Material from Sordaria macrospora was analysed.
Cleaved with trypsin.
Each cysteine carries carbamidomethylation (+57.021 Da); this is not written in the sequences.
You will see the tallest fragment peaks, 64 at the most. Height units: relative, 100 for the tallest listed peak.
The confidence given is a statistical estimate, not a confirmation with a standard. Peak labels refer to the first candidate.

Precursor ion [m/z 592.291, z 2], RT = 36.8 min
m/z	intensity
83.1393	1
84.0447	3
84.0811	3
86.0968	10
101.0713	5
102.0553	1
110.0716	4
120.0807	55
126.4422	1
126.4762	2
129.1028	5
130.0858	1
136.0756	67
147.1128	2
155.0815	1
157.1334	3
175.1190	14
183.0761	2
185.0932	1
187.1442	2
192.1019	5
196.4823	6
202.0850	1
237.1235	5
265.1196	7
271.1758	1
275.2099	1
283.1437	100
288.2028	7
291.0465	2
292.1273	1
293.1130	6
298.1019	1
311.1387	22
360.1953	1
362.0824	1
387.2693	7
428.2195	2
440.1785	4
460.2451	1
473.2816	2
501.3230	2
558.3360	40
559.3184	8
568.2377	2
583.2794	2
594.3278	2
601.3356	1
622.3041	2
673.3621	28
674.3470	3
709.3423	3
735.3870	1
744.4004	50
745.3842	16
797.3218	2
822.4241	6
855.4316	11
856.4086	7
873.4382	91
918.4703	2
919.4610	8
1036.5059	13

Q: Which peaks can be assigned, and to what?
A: 175.1190: y1; 288.2028: y2; 387.2693: y3; 558.3360: y5; 673.3621: y6; 744.4004: y7; 873.4382: y8; 1036.5059: y9; 311.1387: b2; 440.1785: b3; 271.1758: y2-17; 855.4316: y8-18; 856.4086: y8-17; 428.2195: y8-18^2; 283.1437: a2; 583.2794: p-18^2; 265.1196: int(YQ[+0.9840]-28); 293.1130: int(YQ[+0.9840]); 86.0968: Imm-L/I; 120.0807: Imm-F; 136.0756: Imm-Y

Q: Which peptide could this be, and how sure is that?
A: {"FYQ[+0.9840]ADGNVLR": "99%"}

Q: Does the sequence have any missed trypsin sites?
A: Missed sites: 0.